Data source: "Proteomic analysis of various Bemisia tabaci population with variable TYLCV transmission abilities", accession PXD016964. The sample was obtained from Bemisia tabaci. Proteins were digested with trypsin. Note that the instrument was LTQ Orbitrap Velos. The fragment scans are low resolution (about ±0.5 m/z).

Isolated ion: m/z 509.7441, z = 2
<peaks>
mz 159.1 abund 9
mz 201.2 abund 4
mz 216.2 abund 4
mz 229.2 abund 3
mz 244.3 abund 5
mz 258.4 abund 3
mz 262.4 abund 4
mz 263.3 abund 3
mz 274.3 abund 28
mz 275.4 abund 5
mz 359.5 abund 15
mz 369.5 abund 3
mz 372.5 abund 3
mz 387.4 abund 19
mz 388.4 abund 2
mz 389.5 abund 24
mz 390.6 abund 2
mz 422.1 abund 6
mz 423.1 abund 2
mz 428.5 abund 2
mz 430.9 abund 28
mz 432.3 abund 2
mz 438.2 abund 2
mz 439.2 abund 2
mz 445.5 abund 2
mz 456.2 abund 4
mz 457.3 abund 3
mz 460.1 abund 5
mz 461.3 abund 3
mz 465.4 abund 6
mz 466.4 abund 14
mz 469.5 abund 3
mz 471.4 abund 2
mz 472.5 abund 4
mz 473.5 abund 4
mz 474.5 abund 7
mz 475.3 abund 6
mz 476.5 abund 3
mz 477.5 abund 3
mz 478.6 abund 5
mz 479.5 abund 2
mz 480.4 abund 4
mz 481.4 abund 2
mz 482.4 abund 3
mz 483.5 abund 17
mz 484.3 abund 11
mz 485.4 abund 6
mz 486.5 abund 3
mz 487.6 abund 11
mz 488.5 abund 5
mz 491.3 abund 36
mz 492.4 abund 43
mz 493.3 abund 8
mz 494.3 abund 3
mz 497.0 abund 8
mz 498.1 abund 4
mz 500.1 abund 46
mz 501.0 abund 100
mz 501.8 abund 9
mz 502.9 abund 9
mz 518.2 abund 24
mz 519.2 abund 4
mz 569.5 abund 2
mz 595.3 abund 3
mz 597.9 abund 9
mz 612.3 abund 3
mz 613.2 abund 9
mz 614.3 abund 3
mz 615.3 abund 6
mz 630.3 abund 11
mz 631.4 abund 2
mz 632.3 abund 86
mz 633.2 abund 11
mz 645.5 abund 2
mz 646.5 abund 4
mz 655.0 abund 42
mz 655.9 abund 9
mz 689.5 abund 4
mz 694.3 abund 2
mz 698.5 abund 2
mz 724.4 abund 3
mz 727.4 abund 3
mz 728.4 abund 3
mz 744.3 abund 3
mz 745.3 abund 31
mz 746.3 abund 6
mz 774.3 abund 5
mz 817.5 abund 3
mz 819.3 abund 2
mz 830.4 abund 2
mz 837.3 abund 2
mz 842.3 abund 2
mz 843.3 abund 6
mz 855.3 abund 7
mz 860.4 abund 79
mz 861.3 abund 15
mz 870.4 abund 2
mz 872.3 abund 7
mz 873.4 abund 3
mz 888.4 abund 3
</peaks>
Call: SADLNENQK [secure]
Modified residues: none; Formula: C40H67N13O18; Theoretical neutral mass: 1017.4727 Da; Precursor error: +0.9 ppm; Explained intensity: 46%; Protein match: Uncharacterized protein (BEMITA_LOCUS6289, A0A9P0ABS0); Protein's organism: Bemisia tabaci
Explained peaks: 159.1: b2+; 430.9: y7++; 466.4: y8++; 501.0: parent-H2O++; 518.2: y4+; 519.2: y4+ 13C; 612.3: b6-H2O+; 613.2: b6-NH3+; 615.3: y5-NH3+; 630.3: b6+; 631.4: b6+ 13C; 632.3: y5+; 633.2: y5+ 13C; 744.3: b7+; 745.3: y6+; 746.3: y6+ 13C; 842.3: y7-H2O+; 843.3: y7-NH3+; 855.3: b8-NH3+; 860.4: y7+; 861.3: y7+ 13C; 872.3: b8+; 873.4: b8+ 13C